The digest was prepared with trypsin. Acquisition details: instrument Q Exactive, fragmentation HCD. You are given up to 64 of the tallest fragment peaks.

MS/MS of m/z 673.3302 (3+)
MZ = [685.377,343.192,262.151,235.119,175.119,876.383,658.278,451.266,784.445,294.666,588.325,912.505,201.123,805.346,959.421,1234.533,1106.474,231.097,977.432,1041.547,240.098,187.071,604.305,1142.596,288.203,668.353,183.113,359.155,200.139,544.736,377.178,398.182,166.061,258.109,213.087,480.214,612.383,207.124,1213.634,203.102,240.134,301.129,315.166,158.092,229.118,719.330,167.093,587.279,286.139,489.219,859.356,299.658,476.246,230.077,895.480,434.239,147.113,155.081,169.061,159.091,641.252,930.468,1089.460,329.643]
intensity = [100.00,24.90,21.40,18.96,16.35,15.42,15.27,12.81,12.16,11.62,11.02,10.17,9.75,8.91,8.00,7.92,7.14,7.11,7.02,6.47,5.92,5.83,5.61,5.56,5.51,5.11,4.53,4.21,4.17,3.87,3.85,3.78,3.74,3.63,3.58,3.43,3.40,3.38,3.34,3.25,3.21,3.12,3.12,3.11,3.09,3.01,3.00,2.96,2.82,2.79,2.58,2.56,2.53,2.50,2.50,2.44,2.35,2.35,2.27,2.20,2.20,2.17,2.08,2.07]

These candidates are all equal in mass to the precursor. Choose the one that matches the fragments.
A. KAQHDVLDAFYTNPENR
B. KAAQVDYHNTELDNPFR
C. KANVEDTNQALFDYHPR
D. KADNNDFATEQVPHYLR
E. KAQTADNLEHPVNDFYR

(D)
b and y ions matched to peaks: 2 for A, 2 for B, 2 for C, 22 for D and 2 for E.

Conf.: secure, 99%
Assignments: y1 at 175.119, y2 at 288.203, y3 at 451.266, y4 at 588.325, y4++ at 294.666, y5 at 685.377, y5++ at 343.192, y6 at 784.445, y7 at 912.505, y8 at 1041.547, y9 at 1142.596, y10 at 1213.634, b2 at 200.139, b3 at 315.166, b6 at 658.278, b6++ at 329.643, b7 at 805.346, b8 at 876.383, b9 at 977.432, b9++ at 489.219, b10 at 1106.474, b11 at 1234.533, y1-NH3 at 158.092, y3-NH3 at 434.239, y5-NH3 at 668.353, y7-NH3 at 895.480, b2-NH3 at 183.113, b6-NH3 at 641.252, b8-NH3 at 859.356, b9-H2O at 959.421, b9-H2O++ at 480.214, b10-H2O++ at 544.736, AD internal at 187.071, TE-CO internal at 203.102, PH-CO internal at 207.124, TE-H2O internal at 213.087, DN internal at 230.077, TE internal at 231.097, PH internal at 235.119, EQ-H2O internal at 240.098, EQ internal at 258.109, HY internal at 301.129, TEQ internal at 359.155, PHY internal at 398.182